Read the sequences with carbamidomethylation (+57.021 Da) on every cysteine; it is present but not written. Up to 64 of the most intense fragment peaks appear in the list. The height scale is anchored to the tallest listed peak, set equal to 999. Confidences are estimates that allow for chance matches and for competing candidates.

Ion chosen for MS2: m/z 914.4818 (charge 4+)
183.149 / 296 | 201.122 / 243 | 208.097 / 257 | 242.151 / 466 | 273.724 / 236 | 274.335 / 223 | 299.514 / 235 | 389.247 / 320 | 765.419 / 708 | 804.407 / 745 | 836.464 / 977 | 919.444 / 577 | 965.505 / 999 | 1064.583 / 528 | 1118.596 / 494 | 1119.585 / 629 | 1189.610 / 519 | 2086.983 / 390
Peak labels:
y3 +TIR	389.247
y6 +FTQ	765.419
y7 +A	836.464
y8 +E	965.505
y9 +V	1064.583
b2 +LQ	242.151
Likeliest peptide: LQTPYVDVVFAHRPDPATPMLEIVEAFTQTIR
Match probability: 60%
Observed mass: 3653.898 Da

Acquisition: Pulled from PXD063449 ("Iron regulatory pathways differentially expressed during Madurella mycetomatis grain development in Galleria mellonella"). In terms of species, the sample is from Madurella mycetomatis. The proteins had been digested by trypsin. Data were collected with HCD fragmentation on Q Exactive.